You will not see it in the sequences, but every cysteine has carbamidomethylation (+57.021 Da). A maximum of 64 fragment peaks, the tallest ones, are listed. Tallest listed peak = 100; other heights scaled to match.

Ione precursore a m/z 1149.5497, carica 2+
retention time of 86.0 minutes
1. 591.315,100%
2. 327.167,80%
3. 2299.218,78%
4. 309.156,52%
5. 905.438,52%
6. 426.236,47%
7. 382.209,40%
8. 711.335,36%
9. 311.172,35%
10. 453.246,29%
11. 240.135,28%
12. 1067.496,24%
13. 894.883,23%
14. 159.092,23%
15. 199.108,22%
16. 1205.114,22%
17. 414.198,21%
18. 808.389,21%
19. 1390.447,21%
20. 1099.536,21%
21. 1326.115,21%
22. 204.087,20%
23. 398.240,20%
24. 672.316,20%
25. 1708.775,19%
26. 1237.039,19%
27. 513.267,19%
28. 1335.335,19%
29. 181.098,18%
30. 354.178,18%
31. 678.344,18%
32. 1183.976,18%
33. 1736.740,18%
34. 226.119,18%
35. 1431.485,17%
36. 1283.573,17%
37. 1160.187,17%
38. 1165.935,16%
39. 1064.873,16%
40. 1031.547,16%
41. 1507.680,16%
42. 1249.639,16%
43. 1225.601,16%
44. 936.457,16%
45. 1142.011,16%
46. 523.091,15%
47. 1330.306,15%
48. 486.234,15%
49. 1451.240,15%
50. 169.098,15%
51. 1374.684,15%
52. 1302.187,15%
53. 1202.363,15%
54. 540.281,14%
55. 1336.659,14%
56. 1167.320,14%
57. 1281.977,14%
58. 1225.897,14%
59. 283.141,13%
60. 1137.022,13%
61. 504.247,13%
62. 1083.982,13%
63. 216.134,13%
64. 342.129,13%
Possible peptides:
#1 AAPAAASGPNQMSFTFASPTQVF: 0.90
Modified residues: none; Theoretical neutral mass: 2297.0787 Da; Error: +2.7 ppm; Explained intensity: 35%; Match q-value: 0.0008; From protein: ATP synthase F(1) complex subunit delta, mitochondrial (ATP5F1D, P30049); Residues: 27-49; Precursor neutral mass: 2297.085 Da; Order not fixed by the main ion series: A1-P3, G8-N10, S13-A17, P19-F23
Fragment annotation:
240.135 b3
309.156 internal PTQ-18
311.172 b4
327.167 internal PTQ
382.209 b5
414.198 internal SPTQ
426.236 internal PTQV
453.246 b6
540.281 b7
591.315 y5
678.344 y6
808.389 b10
936.457 b11
1067.496 b12

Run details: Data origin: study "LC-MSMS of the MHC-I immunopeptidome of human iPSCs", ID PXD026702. The sample was taken from Homo sapiens. Enzyme: none (no digestion step). Run on Q Exactive HF.